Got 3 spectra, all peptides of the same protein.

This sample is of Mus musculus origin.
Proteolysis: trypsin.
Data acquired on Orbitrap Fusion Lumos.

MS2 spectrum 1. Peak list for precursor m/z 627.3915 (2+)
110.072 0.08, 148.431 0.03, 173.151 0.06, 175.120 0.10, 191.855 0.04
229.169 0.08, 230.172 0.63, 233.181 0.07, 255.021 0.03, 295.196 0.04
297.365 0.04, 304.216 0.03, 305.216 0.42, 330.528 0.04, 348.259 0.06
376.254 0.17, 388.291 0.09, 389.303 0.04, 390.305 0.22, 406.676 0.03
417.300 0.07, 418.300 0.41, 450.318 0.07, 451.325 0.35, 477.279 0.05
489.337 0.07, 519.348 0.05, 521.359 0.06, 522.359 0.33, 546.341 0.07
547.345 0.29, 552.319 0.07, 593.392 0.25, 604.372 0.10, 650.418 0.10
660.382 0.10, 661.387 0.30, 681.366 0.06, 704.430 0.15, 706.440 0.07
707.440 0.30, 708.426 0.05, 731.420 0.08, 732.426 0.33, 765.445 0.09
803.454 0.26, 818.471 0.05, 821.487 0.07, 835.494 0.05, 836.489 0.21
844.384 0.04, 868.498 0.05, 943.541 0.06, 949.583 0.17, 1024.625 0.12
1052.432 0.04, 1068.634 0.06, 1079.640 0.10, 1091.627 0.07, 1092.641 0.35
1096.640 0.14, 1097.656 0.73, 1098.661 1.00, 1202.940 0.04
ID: [+304.2071]-LEGGAAK[+304.2071] - 0.99
Marked peaks: 305.216 (intact tag); 390.305 (a1); 418.300 (b1); 451.325 (y1); 519.348 (a2); 522.359 (y2); 547.345 (b2); 593.392 (y3); 604.372 (b3); 650.418 (y4); 661.387 (b4); 704.430 (a5); 707.440 (y5); 732.426 (b5); 803.454 (b6); 818.471 (y6-18); 836.489 (y6)

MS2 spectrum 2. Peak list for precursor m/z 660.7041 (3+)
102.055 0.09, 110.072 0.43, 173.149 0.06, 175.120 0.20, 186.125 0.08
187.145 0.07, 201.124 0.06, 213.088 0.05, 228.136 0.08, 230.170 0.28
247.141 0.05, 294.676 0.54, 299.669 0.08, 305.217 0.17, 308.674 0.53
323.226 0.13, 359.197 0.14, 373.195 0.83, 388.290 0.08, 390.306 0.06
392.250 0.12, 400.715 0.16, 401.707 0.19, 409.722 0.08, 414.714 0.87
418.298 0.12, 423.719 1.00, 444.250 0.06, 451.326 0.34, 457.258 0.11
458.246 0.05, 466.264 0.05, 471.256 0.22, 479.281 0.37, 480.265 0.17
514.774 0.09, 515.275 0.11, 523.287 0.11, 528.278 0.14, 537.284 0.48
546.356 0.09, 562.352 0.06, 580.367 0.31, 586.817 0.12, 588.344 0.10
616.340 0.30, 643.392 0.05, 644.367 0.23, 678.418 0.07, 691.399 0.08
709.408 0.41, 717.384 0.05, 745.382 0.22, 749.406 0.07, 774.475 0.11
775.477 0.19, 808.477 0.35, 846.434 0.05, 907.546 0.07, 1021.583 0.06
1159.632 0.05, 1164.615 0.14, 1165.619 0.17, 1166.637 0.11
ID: [+304.2071]-SSHETLNVVEEK[+304.2071] - 0.99
Marked peaks: 102.055 (imm. E); 110.072 (imm. H); 228.136 (internal LN); 299.669 (b3-18^2); 305.217 (intact tag); 308.674 (b3^2); 373.195 (b4^2); 392.250 (b1); 414.714 (b5-18^2); 423.719 (b5^2); 451.326 (y1); 471.256 (b6-18^2); 479.281 (b2); 480.265 (b6^2); 528.278 (b7-18^2); 537.284 (b7^2); 562.352 (y2-18); 580.367 (y2); 586.817 (b8^2); 588.344 (a3); 616.340 (b3); 691.399 (y3-18); 709.408 (y3); 717.384 (a4); 745.382 (b4); 808.477 (y4); 846.434 (b5); 907.546 (y5); 1021.583 (y6)

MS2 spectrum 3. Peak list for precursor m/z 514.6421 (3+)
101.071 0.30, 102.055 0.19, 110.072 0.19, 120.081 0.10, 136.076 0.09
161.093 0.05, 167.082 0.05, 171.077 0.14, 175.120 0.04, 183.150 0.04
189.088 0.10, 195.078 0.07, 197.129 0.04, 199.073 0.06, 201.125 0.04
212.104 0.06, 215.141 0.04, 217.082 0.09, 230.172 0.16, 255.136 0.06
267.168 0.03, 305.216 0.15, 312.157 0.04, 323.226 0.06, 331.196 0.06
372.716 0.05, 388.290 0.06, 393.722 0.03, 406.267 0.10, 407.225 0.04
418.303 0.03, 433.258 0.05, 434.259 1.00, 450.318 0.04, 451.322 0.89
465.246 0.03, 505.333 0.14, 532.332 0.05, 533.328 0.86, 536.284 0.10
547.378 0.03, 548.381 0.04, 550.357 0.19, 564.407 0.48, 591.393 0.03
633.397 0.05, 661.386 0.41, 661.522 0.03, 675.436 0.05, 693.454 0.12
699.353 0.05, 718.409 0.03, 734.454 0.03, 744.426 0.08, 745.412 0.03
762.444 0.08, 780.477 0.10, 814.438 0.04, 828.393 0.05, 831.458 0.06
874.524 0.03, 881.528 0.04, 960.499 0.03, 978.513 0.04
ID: [+304.2071]-EVQTSELK[+304.2071] - 0.99
Marked peaks: 101.071 (imm. Q); 102.055 (imm. E); 161.093 (internal TS-28); 171.077 (internal TS-18); 189.088 (internal TS); 199.073 (internal SE-18); 217.082 (internal SE); 305.216 (intact tag); 406.267 (a1); 434.259 (b1); 451.322 (y1); 505.333 (a2); 533.328 (b2); 547.378 (y2-17); 564.407 (y2); 633.397 (a3); 661.386 (b3); 675.436 (y3-18); 693.454 (y3); 744.426 (b4-18); 745.412 (b4-17); 762.444 (b4); 780.477 (y4); 831.458 (b5-18); 881.528 (y5); 960.499 (b6-18); 978.513 (b6)

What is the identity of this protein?
Band 4.1-like protein 2 (Epb41l2, O70318).

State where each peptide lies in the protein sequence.
LEGGAAK (178-184), EVQTSELK (189-196), SSHETLNVVEEK (665-676).

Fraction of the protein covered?
Out of 988 residues, 27; that is 3%.